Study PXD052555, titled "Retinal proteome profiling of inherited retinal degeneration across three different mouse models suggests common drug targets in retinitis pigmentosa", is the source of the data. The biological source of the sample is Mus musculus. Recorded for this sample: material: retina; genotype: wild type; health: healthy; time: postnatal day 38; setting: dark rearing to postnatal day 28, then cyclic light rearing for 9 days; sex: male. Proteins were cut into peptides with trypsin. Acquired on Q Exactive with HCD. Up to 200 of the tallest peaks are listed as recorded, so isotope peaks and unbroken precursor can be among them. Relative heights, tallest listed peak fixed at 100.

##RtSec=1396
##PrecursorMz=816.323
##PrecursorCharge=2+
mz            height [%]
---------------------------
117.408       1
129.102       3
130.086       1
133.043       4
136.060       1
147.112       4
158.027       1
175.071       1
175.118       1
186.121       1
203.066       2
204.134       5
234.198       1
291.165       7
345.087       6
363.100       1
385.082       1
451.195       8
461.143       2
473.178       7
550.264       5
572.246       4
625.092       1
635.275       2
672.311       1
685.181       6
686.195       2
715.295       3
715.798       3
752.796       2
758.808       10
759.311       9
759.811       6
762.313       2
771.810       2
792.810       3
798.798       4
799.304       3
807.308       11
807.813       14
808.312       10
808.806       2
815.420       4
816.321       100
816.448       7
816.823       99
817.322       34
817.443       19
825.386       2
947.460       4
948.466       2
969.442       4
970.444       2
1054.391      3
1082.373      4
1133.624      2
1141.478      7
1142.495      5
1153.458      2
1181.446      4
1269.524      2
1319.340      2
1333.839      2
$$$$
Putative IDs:
1. DSC[Carbamidomethyl]QGDSGGPVVC[Carbamidomethyl]SGK plus a sodium ion in place of a proton (+21.982 Da), site not determined	0.90
Protein: Serine protease 1 (PRSS1, P00760) | Observed mass: 1630.631 Da
Ions assigned: 129.102 = y1-18; 130.086 = y1-17; 133.043 = imm. C(cam); 147.112 = y1; 175.071 = a2; 186.121 = y2-18; 203.066 = b2; 204.134 = y2; 291.165 = y3; 345.087 = b3-18; 363.100 = b3; 451.195 = y4; 550.264 = y5; 635.275 = y13^2; 685.181 = b6; 715.295 = y14^2; 715.798 = y14^2 isotope; 758.808 = y15^2; 759.311 = y15^2 isotope; 759.811 = y15^2 2nd isotope; 807.813 = p-17^2; 808.312 = p-17^2 isotope; 816.321 = p^2; 816.823 = p^2 isotope; 817.322 = p^2 2nd isotope; 947.460 = y10; 948.466 = y10 isotope; 1054.391 = a11; 1082.373 = b11; 1141.478 = y12; 1153.458 = a12; 1181.446 = b12